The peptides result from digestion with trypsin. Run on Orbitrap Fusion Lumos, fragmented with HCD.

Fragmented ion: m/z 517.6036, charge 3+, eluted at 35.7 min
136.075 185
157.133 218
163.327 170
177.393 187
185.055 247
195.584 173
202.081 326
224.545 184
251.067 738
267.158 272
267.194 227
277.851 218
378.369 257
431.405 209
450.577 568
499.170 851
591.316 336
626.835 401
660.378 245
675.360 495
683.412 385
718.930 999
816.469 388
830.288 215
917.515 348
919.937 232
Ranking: unknown
Precursor neutral mass: 1549.789 Da